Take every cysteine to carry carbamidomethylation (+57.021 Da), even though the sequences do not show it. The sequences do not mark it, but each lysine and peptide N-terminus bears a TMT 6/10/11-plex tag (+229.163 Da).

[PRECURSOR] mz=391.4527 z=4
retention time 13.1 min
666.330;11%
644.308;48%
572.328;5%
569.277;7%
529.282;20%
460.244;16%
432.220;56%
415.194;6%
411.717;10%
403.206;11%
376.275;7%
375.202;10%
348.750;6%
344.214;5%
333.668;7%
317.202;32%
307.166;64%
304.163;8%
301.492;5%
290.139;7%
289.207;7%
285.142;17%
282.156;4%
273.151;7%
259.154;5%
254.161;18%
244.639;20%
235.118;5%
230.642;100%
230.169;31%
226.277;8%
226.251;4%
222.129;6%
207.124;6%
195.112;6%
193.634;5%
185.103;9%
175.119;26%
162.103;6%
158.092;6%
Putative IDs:
1. SPDDPRPHGAER - near certain, 99%
Mods: only the fixed ones
Monoisotopic mass: 1561.7800 Da
Precursor mass error: +1.1 ppm
Explained intensity: 66%
Cleavages seen: 10 of 11
Taxon: Homo sapiens
Observed mass: 1561.782 Da
What each peak is:
  307.166 y8+++
  432.220 y4+
  644.308 b4+
  317.202 b1+
  230.169 intact tag
  175.119 y1+
  529.282 b3+
  254.161 int(PR)
  285.142 y5++
  460.244 y8++
  666.330 y6+
  403.206 y7-NH3++
  411.717 y7++
  375.202 y3+
  304.163 y2+
  569.277 y5+
  289.207 a1+
  333.668 y6++
  207.124 int(PH-CO)
  415.194 y4-NH3+
  158.092 y1-NH3+
  235.118 int(PH)

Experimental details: The material is from Homo sapiens. The sample: strain: SaOS-2; material: osteosarcoma cells; tmt mix: MST4 overexpression and empty vector control, three replicates each. Proteolytic enzyme: trypsin. Instrument: Orbitrap Fusion (fragmentation by HCD).